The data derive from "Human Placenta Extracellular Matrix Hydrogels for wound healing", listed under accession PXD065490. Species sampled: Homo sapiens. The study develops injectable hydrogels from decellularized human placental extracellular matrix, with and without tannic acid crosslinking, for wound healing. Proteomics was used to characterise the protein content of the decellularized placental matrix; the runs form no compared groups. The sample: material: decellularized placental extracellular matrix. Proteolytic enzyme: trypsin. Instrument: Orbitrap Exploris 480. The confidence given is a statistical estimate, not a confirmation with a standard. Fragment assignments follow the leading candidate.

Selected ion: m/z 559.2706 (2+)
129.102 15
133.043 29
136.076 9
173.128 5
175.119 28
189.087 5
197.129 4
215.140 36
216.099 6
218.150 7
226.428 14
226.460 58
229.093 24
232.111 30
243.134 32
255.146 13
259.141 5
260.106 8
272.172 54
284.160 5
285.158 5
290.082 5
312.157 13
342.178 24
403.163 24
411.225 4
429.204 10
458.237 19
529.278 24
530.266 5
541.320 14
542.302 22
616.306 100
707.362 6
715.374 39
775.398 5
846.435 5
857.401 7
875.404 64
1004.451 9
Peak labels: y1 +R at 175.119; y2 +P at 272.172; y4 +GE at 458.237; y5 +A at 529.278; y6 +S at 616.306; y7 +V at 715.374; y8 +C(+57.02) at 875.404; y9 +E at 1004.451; b2 +LE at 243.134; b3 +C(+57.02) at 403.163; y2-NH3 at 255.146; y8-H2O at 857.401; y8-H2O²⁺ at 429.204; a2 at 215.140; internal SAG at 216.099; internal C(+57.02)V-CO at 232.111; internal C(+57.02)V at 260.106; internal EC(+57.02) at 290.082; immonium C(cam) at 133.043
Proposed peptide: LEC(+57.02)VSAGEPR
How sure: 0.99
Modified residues: carbamidomethylation on C3; Elemental formula: C45H76N14O17S; Bond coverage: 8 of 9; Neutral mass: 1116.527 Da; Residues whose order the peaks leave open: G7-E8